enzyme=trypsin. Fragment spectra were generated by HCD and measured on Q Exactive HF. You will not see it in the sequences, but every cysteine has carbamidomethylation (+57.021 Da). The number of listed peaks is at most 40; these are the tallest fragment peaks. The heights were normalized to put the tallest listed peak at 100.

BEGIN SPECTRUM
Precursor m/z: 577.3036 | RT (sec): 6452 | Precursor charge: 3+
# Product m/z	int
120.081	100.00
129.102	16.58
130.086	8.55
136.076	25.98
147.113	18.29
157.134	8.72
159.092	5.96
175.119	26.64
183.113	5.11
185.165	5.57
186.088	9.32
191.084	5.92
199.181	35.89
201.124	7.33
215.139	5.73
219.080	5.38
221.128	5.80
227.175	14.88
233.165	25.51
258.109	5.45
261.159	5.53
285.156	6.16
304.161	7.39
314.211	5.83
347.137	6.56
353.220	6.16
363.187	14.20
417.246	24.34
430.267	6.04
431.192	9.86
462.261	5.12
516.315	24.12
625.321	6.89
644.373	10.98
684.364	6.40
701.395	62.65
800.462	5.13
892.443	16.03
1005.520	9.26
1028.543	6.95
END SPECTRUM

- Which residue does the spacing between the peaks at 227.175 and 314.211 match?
  Here the gap is 87.036, a match for serine (S) with its residue mass of 87.032.

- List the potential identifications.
  IISMQEGGNVGQVLER (99%)

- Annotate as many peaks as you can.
  175.12 y(1); 199.18 a(2); 227.18 b(2); 285.16 int VGQ; 304.16 y(2); 314.21 b(3); 347.14 int SMQ; 417.25 y(3); 516.32 y(4); 644.37 y(5); 684.36 y(6)-NH3; 701.40 y(6); 800.46 y(7); 1028.54 y(10)

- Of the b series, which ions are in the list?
  b2 and b3.

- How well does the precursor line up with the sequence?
  The mass error is +3.5 ppm, as the calculated m/z is 577.3016.

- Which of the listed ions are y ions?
  y1, y2, y3, y4, y5, y6, y7 and y10.

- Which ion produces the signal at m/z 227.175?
  m/z 227.175, ion b(2), the first 2 residues (II), charge 1+.